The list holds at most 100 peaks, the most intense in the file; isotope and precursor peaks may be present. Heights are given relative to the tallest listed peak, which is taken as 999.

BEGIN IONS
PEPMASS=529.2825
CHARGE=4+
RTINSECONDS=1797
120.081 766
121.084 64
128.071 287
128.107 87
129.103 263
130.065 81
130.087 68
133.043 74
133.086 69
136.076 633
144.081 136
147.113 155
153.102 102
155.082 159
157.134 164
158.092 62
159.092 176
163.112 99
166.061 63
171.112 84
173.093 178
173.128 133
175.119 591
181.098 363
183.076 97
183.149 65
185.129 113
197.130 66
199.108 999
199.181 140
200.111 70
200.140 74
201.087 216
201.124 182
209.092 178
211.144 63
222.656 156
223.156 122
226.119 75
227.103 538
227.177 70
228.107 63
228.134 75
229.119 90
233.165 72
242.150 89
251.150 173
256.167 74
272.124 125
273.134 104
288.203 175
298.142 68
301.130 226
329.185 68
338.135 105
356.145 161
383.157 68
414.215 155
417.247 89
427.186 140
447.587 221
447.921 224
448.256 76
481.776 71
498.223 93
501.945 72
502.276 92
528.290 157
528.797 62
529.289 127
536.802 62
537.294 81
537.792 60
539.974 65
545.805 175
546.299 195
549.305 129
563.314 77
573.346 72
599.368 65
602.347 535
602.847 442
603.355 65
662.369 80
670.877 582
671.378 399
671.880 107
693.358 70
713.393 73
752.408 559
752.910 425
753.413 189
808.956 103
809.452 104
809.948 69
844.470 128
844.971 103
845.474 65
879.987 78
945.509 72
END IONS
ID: (+26)-EAEAAIYHLQLFEELRR
Probability: 0.75
Could also be: -
Annotated peaks:
- imm. F, 120.081
- imm. F isotope, 121.084
- a1, 128.071
- imm. Y, 136.076
- int AI-CO, 157.134
- y1-NH3, 158.092
- int AE-CO, 173.093
- y1, 175.119
- int AE-H2O, 183.076
- int AI, 185.129
- a2, 199.108
- a2 isotope, 200.111
- int AE, 201.087
- b2-H2O, 209.092
- y3++, 222.656
- int HL-CO, 223.156
- b2, 227.103
- b2 isotope, 228.107
- int LQ, 242.150
- int HL, 251.150
- int AAI, 256.167
- int AEA, 272.124
- int YH-CO, 273.134
- int YH, 301.130
- b3-H2O, 338.135
- b3, 356.145
- int IYH, 414.215
- b4, 427.186
- y10+++, 447.587
- y10+++ isotope, 447.921
- y10+++ 2nd isotope, 448.256
- y7++, 481.776
- b5, 498.223
- y11+++, 501.945
- y11+++ isotope, 502.276
- y8-H2O++, 536.802
- y8-NH3++, 537.294
- y8-NH3++ isotope, 537.792
- y8++, 545.805
- y13+++, 563.314
- y4, 573.346
- y9++, 602.347
- y9++ isotope, 602.847
- y10-NH3++, 662.369
- y10++, 670.877
- y10++ isotope, 671.378
- y10++ 2nd isotope, 671.880
- y11++, 752.408
- y11++ isotope, 752.910
- y11++ 2nd isotope, 753.413
- y12++, 808.956
- y12++ isotope, 809.452
- y12++ 2nd isotope, 809.948
- y13++, 844.470
- y13++ isotope, 844.971
- y13++ 2nd isotope, 845.474
- y14++, 879.987
- y7-NH3, 945.509

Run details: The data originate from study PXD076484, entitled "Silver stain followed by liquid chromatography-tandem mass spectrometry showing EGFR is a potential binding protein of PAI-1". Organism of origin: Homo sapiens. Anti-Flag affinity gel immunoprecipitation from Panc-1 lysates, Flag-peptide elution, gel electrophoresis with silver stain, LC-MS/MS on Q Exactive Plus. Experimental condition: strain: Panc-1; material: pancreatic ductal adenocarcinoma cells; treatment: pull-down with bait Flag-PAI-1; extract: anti-Flag immunoprecipitate. The peptides come from proteins digested with trypsin. Tandem mass spectra were obtained on Q Exactive Plus by means of HCD fragmentation.